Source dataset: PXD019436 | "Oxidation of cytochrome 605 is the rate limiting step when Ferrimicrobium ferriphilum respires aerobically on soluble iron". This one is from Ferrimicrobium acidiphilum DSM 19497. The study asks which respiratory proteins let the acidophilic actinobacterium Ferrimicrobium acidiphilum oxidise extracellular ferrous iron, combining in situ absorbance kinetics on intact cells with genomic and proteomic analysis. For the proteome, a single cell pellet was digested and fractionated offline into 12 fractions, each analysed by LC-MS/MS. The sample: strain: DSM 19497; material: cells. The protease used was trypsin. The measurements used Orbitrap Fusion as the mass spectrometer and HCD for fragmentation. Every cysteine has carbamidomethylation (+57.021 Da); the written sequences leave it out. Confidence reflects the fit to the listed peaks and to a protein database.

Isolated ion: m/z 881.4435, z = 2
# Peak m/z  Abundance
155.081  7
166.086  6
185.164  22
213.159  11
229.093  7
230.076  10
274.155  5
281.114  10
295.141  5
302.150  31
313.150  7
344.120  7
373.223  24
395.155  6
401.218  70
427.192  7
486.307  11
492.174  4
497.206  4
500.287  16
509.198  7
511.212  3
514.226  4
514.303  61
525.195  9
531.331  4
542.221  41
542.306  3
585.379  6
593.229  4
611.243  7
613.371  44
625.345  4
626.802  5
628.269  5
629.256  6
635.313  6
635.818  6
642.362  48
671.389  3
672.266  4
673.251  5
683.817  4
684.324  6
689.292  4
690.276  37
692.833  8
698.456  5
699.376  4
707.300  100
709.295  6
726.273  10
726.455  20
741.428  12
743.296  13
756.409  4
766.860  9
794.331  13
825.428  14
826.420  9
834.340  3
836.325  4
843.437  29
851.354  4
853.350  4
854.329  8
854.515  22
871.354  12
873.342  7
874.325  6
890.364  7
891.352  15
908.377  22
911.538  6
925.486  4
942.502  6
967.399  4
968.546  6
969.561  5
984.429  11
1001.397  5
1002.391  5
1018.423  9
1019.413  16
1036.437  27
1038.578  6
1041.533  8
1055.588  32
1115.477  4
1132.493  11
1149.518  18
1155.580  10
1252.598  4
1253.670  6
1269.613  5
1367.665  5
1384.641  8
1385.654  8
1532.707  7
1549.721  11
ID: VIPGFVIQGGSPTNNDF, very high
Calculated monoisotopic mass: 1760.8733 Da | Share of listed intensity explained: 66% | Source protein: Peptidyl-prolyl cis-trans isomerase (cypB, A0A0D8FTG1) | Organism: Ferrimicrobium acidiphilum | Measured neutral mass: 1760.872 Da | Specificity: one end was not made by the enzyme | Residues the ladder does not order: V1-I2, P3-F5, P12-T13
Fragment matches: y1 +F = 166.086, y2 +D = 281.114, y3 +N = 395.155, y4 +N = 509.198, y6 +PT = 707.300, y7 +S = 794.331, y8 +G = 851.354, y9 +G = 908.377, y10 +Q = 1036.437, y11 +I = 1149.518, y15 = 1549.721, b2 +VI = 213.159, b5 +PGF = 514.303, b6 +V = 613.371, b7 +I = 726.455, b8 +Q = 854.515, b9 +G = 911.538, b11 +GS = 1055.588, y4-NH3 = 492.174, y6-H2O = 689.292, y6-NH3 = 690.276, y9-H2O = 890.364, y9-NH3 = 891.352, y10-H2O = 1018.423, y10-NH3 = 1019.413, y11-NH3 = 1132.493, y15-NH3 = 1532.707, a2 = 185.164, a5 = 486.307, a6 = 585.379, a7 = 698.456, internal-PG = 155.081, internal-NN = 229.093, internal-ND = 230.076, internal-PTN-H2O = 295.141, internal-PGF = 302.150, internal-PTN = 313.150, internal-NND = 344.120, internal-PGFV = 401.218, internal-PTNN = 427.192, internal-PTNND = 542.221, internal-PGFVIQ = 642.362